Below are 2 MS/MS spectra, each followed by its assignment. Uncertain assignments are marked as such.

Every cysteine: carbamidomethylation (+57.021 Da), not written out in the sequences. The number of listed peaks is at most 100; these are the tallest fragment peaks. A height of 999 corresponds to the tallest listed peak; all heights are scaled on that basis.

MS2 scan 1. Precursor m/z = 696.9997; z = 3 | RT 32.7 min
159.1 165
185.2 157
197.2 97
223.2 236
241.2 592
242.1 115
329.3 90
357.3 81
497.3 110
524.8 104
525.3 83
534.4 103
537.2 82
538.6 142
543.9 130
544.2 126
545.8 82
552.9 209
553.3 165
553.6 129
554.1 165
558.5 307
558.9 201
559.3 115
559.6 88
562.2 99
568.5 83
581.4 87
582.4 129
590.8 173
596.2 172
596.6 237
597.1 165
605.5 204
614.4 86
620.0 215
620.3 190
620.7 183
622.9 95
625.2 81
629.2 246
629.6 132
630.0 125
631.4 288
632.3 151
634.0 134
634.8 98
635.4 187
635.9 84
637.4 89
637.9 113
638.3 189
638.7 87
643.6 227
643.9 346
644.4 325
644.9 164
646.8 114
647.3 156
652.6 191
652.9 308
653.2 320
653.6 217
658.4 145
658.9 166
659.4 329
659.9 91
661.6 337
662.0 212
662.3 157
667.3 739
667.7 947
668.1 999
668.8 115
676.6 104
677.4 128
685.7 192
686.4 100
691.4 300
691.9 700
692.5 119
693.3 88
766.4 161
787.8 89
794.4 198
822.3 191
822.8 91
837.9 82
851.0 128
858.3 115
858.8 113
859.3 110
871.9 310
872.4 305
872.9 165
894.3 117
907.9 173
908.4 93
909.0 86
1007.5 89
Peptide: no confident match

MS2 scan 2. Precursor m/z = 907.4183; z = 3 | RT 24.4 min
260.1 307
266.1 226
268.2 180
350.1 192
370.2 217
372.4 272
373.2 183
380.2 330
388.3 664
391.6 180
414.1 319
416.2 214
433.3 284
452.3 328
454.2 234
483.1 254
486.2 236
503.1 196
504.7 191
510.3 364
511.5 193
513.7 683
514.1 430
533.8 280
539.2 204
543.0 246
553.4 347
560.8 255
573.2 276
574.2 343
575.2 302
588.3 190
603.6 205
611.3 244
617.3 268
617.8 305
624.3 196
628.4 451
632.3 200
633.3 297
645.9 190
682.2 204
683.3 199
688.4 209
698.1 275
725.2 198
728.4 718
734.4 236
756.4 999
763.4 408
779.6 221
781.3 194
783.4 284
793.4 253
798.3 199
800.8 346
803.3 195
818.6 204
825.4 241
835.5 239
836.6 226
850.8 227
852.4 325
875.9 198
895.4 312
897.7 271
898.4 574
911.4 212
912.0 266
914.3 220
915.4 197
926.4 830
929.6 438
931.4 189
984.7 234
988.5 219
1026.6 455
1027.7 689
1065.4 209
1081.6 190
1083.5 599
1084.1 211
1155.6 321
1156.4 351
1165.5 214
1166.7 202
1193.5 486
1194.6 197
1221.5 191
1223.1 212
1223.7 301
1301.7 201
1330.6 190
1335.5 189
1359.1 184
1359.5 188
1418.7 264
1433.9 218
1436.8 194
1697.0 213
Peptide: SSGSGGGAHCGPGTGGFGSRSLYNLGGHK isolated at M+1 (0.50)
Fragment matches:
ion	m/z
y2-18	266.1
y4-18	380.2
b6	433.3
b9	698.1
y23^3	763.4
y19^2	931.4
y9	988.5
y13-17	1418.7

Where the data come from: Sample from Chlamydomonas reinhardtii. Enzyme used for proteolysis: trypsin. The instrument used was Orbitrap Fusion Lumos. Fragments were measured at unit resolution, so match them within 0.5 m/z.